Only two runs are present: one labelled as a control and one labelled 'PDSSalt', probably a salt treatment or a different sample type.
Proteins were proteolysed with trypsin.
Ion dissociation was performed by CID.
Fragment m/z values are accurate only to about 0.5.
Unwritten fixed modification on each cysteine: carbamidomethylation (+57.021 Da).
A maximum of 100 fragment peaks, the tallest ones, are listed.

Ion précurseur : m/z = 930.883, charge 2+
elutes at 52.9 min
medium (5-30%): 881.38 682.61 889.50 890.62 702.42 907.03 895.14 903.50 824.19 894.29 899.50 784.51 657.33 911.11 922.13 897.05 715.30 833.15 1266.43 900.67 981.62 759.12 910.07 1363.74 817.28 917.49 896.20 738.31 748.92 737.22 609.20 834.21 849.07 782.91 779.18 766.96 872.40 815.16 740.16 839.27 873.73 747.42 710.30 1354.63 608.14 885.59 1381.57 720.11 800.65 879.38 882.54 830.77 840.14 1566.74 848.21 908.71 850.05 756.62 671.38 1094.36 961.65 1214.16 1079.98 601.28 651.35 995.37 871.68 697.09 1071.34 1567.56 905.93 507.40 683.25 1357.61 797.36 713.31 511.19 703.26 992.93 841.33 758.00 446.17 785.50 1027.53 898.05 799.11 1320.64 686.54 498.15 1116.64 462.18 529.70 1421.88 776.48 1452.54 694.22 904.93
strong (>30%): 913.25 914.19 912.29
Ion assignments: {"b4-H2O": 462.18, "y5": 608.14, "y6": 737.22, "precursor-H2O++": 922.13, "y8": 981.62, "b9": 995.37, "y9": 1094.36, "y11": 1266.43, "y12": 1381.57, "y13": 1452.54, "y14": 1566.74}
ID: FM[Oxidation]NADGDIDEEGQEFK
Est. probability: 90%
PTMs: oxidation on M2; Calculated mass: 1859.7520 Da; Matched intensity: 9%; Cleavages seen: 9 of 15; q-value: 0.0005; Measured neutral mass: 1859.751 Da